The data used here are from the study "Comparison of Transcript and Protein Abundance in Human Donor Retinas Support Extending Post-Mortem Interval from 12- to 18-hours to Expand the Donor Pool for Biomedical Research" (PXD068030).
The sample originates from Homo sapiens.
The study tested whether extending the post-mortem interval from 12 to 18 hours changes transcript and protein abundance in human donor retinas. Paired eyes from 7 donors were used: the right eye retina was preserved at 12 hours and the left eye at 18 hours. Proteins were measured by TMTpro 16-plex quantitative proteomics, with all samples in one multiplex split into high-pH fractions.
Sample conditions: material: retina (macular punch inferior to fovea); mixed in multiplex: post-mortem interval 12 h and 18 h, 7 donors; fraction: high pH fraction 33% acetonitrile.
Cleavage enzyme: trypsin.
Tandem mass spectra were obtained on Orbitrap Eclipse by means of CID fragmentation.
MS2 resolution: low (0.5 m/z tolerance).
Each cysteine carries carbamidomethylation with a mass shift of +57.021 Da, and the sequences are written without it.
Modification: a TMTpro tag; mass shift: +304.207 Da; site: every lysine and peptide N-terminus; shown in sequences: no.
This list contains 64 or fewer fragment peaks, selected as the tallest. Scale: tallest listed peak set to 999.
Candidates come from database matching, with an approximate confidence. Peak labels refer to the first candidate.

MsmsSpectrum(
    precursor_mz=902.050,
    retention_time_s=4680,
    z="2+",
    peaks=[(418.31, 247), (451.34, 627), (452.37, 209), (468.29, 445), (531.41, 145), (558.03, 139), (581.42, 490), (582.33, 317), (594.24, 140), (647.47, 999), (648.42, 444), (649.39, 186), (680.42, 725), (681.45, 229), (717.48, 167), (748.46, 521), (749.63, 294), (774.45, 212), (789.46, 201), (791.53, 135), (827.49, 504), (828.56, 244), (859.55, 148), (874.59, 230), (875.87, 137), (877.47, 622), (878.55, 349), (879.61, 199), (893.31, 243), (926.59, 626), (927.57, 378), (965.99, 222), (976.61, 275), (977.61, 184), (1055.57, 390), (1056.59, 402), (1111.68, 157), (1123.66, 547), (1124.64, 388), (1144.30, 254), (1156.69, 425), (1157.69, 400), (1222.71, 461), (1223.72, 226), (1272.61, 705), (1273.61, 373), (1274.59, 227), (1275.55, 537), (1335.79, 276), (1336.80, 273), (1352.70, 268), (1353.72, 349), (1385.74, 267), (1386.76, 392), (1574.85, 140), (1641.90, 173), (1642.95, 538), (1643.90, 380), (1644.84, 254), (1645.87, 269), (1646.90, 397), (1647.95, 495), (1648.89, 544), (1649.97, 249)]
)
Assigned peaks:
451.34 → y(1)
647.47 → y(3)
748.46 → y(4)
877.47 → y(5)
976.61 → y(6)
1123.66 → y(7)
1222.71 → y(8)
1335.79 → y(9)
468.29 → b(1)
581.42 → b(2)
680.42 → b(3)
827.49 → b(4)
926.59 → b(5)
1055.57 → b(6)
1156.69 → b(7)
1352.70 → b(9)
859.55 → y(5)-H2O
893.31 → precursor-H2O++
452.37 → y(1) 13C
648.42 → y(3) 13C
681.45 → b(3) 13C
749.63 → y(4) 13C
828.56 → b(4) 13C
878.55 → y(5) 13C
927.57 → b(5) 13C
977.61 → y(6) 13C
1124.64 → y(7) 13C
1223.72 → y(8) 13C
1336.80 → y(9) 13C
Candidate: YIVFVETPVK
Match confidence: 99%
Modifications: only the fixed ones | Chemical formula: C75[13C]14H141N13[15N]4O21 | Matched intensity: 54% | Backbone bonds with an ion: 8 of 9 | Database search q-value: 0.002 | Protein: Retinoid isomerohydrolase (RPE65, Q16518) | Protein positions: 249-258 | Protein's organism: Homo sapiens | Cleavage: one end was not made by the enzyme